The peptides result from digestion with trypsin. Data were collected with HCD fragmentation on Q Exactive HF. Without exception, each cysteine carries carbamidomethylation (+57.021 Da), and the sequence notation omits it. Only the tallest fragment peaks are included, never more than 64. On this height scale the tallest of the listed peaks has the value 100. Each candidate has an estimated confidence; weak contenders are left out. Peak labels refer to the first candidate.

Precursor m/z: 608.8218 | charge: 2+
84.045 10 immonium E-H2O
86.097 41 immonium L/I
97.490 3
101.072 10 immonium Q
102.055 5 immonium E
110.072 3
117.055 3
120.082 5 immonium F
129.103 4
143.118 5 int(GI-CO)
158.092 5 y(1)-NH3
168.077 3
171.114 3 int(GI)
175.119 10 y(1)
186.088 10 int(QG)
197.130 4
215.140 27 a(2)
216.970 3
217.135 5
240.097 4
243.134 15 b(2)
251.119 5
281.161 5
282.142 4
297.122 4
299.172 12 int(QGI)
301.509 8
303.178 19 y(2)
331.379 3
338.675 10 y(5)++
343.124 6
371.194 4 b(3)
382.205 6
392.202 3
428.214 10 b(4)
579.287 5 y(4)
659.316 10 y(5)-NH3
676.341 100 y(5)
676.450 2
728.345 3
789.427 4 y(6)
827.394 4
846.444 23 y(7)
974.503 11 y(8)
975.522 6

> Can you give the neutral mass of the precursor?
1215.629 Da, found by subtracting 1.00728 from the m/z and multiplying the difference by 2.

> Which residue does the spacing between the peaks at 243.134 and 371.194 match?
With a residue mass of 128.059, glutamine (Q) matches the gap of 128.060.

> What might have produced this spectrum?
LEQGIPFEQR
ID confidence: 99%

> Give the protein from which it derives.
Glycine dehydrogenase (decarboxylating) (gcvP, A0ABY6I1X6), residues 11 to 20.